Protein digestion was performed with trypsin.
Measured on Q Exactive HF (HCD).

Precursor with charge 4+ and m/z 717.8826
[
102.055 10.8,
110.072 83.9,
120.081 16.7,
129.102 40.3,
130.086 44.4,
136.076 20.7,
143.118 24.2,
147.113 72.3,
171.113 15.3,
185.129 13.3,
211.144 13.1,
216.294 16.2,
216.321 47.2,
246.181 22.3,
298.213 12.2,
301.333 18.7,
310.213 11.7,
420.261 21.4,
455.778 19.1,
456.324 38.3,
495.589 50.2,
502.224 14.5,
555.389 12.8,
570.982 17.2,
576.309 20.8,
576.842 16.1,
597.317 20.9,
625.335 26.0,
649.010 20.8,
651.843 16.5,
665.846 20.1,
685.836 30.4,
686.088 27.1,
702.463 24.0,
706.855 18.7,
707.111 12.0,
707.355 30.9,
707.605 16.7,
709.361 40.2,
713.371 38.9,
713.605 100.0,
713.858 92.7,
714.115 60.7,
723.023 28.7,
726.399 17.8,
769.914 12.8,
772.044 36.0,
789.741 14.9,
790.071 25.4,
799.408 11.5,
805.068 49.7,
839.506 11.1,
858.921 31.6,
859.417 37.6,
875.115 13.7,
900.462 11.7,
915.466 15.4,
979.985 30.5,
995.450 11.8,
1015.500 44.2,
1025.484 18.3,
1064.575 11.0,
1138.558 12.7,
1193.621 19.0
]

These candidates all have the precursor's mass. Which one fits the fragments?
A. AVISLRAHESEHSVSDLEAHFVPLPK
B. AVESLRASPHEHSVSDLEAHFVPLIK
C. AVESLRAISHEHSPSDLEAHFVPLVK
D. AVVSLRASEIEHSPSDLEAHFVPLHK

Candidate C: AVESLRAISHEHSPSDLEAHFVPLVK.

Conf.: 99%
Matched peaks: 110.072 [immonium H], 147.113 [y1], 805.068 [b22(3+)], 130.086 [y1-17], 1015.500 [b19(2+)], 129.102 [y1-18], 709.361 [b13(2+)], 713.371 [prec-18(4+)], 456.324 [y4], 859.417 [b16(2+) iso1], 772.044 [b21(3+)], 858.921 [b16(2+)], 979.985 [b18(2+)], 723.023 [b20(3+)], 143.118 [a2], 702.463 [y6], 246.181 [y2], 420.261 [y7(2+)], 597.317 [b11(2+)], 665.846 [b12(2+)], 455.778 [y8(2+)], 1193.621 [b11], 726.399 [y13(2+)], 120.081 [immonium F], 576.842 [y10(2+)], 915.466 [b17(2+)], 171.113 [b2], 875.115 [b24(3+)], 185.129 [int(AI)], 211.144 [int(PL)], 769.914 [y14(2+)], 555.389 [y5], 310.213 [int(VPL)], 839.506 [y7], 1064.575 [b10], 102.055 [immonium E]